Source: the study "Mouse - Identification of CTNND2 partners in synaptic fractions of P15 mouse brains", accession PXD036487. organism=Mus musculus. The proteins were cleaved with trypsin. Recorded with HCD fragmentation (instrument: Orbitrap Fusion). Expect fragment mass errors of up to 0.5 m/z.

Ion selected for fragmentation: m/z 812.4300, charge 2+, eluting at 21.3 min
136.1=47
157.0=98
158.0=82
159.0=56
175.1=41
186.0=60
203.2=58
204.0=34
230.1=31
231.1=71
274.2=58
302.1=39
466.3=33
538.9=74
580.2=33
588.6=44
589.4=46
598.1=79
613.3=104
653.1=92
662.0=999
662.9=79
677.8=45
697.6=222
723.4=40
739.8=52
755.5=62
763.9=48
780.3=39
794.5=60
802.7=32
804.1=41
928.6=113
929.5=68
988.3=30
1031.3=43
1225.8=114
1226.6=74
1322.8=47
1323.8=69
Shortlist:
1. MVAPPAEPTRQPTTK, probability 90%
Modifications: none
Share of listed intensity explained: 60%
Cleavages seen: 4 of 14
Source protein: LIM domain-binding protein 2 (Ldb2, O55203)
Location: 242-256
Protein's organism: Mus musculus
Explained peaks: 928.6 [y8]; 1225.8 [y11]; 613.3 [y11++]; 1322.8 [y12]; 662.0 [y12++]; 697.6 [y13++]; 231.1 [b2]; 302.1 [b3]; 230.1 [y2-H2O]; 653.1 [y12-H2O++]; 203.2 [a2]; 274.2 [a3]; 929.5 [y8 iso1]; 1226.6 [y11 iso1]